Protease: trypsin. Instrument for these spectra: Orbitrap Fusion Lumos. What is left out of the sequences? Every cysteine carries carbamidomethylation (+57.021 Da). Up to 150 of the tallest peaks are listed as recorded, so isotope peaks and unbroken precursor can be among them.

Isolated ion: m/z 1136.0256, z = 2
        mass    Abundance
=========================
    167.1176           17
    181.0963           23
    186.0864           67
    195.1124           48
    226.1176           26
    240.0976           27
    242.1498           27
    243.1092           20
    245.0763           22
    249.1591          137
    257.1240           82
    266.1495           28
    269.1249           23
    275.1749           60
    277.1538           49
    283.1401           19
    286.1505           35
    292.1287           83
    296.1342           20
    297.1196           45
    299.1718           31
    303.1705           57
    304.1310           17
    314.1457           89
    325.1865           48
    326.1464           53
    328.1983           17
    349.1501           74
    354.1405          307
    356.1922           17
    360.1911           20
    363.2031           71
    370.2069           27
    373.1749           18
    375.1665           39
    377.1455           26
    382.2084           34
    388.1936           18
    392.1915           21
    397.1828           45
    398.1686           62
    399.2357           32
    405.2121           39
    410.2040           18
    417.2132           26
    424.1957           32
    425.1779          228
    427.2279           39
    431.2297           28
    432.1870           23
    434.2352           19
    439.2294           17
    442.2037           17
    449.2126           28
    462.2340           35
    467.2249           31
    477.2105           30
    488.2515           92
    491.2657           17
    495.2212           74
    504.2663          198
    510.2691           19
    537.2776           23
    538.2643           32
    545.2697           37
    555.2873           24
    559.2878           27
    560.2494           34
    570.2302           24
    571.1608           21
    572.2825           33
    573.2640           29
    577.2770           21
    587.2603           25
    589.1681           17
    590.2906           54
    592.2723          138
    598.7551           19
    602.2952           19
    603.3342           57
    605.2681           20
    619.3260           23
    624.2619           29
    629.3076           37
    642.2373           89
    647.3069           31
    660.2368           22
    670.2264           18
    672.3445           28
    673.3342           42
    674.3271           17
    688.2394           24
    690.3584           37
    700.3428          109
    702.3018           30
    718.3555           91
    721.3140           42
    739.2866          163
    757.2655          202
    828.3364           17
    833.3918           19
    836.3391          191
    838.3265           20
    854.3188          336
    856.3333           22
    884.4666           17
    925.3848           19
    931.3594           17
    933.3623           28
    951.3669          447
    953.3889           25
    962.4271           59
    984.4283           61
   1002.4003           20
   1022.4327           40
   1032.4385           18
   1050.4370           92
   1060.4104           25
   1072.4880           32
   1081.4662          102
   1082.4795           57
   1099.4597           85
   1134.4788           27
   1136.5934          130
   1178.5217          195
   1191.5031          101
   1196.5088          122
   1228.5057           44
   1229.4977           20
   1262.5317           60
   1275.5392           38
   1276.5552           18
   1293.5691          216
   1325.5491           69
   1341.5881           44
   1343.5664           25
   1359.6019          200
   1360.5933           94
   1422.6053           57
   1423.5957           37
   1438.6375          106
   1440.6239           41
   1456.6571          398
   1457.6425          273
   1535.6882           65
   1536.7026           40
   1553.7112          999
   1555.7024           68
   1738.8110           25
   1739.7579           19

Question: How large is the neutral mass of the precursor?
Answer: 2270.037 Da. Working: subtract the proton mass 1.00728 from the m/z, then multiply by 2.

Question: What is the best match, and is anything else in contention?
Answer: LYQGAGGAPPPAGGDEDDVKDEL [very high, 99%]

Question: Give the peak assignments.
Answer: 186.09 internal GAG, 226.12 internal GAP, 243.11 internal GAGG, 249.16 a2, 257.12 internal QGA, 266.15 internal APP, 277.15 b2, 283.14 internal GGAP, 314.15 internal QGAG, 349.15 internal YQG, 363.20 internal APPP, 388.19 b3-17, 398.17 internal PAGGD, 405.21 b3, 462.23 b4, 495.22 internal PPAGGD, 504.27 y4, 572.28 b6-18, 573.26 b6-17, 587.26 y11-18^2+, 590.29 b6, 603.33 y5, 629.31 b7-18, 647.31 b7, 690.36 a8, 700.34 b8-18, 718.36 b8, 833.39 y7, 962.43 y8, 1060.41 y9-17, 1191.50 y11, 1262.53 y12, 1341.59 y13-18, 1359.60 y13, 1438.64 b16, 1456.66 y14, 1535.69 b17-18, 1536.70 b17-18 isotope, 1553.71 b17, 1738.81 y18

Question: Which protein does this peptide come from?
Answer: Uncharacterized protein (g.33059, A0A1B6FP92, Cuerna arida), residues 637 to 659.

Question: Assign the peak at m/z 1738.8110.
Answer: m/z 1738.8110 is due to y18, that is, the last 18 residues (GGAPPPAGGDEDDVKDEL), charge 1+.

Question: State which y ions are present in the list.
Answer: y4, y5, y7, y8, y11, y12, y13, y14 and y18.

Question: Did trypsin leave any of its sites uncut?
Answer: The sequence shows 1: after K20.